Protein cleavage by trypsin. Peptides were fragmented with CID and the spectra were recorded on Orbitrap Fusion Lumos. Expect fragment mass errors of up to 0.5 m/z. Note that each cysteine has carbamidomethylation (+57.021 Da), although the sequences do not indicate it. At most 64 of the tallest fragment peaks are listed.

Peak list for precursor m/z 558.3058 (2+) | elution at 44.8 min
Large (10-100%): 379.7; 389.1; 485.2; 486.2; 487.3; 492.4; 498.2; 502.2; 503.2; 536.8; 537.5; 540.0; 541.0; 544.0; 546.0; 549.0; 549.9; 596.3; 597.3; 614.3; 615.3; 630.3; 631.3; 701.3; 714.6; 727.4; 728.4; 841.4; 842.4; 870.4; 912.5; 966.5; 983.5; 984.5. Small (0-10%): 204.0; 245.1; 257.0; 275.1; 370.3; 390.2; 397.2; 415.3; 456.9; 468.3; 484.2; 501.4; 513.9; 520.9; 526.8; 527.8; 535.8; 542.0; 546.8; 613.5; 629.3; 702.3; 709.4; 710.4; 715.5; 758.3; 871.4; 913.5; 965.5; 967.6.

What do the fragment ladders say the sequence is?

Precursor m/z 558.3058 at 2+ works out to 1114.597 Da neutral mass.

We read the y series from the C-terminus, starting from water plus a proton (19.018):
y2 204.0: +185.0 = maybe A + N, or G + K/Q; order not shown
y3 275.1: +71.1 = A
y4 389.1: +114.0 = N
y5 502.2: +113.1 = L/I
y6 630.3: +128.1 = K/Q
y7 701.3: +71.0 = A
Last y -> MH+ (whole peptide): 414.3 = a stretch of undetermined residues

From the N-terminus, the b series, with one proton (1.007) as its origin:
b ion 415.3: +414.3 = a stretch of undetermined residues
b ion 486.2: +70.9 = A
b ion 614.3: +128.1 = K/Q
b ion 727.4: +113.1 = L/I
b ion 841.4: +114.0 = N
b ion 912.5: +71.1 = A
b ion 983.5: +71.0 = A
Going from the last b ion to the whole peptide (MH+ minus water): 114.1 = N

From these steps alone: <gap 414.3>A(K/Q)LNAAN. Mass does not tell L from I, so L stands for either.

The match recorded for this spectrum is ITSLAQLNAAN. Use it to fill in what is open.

ITSL weighs 414.248, for the gap of 414.3.
Its calculated mass is 1114.598 Da, and the precursor gives 1114.597.

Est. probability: 99%
Fragment ions:
mz,ion
204.0,y2 +AN
275.1,y3 +A
389.1,y4 +N
502.2,y5 +L
630.3,y6 +Q
701.3,y7 +A
415.3,b4
486.2,b5 +A
614.3,b6 +Q
727.4,b7 +L
841.4,b8 +N
912.5,b9 +A
983.5,b10 +A
257.0,y3-H2O
484.2,y5-H2O
485.2,y5-NH3
397.2,b4-H2O
468.3,b5-H2O
596.3,b6-H2O
709.4,b7-H2O
965.5,b10-H2O
966.5,b10-NH3
549.0,precursor-H2O 2+
390.2,y4 isotope
487.3,b5 isotope
503.2,y5 isotope
615.3,b6 isotope
631.3,y6 isotope
702.3,y7 isotope
728.4,b7 isotope
842.4,b8 isotope
913.5,b9 isotope
967.6,b10-NH3 isotope
984.5,b10 isotope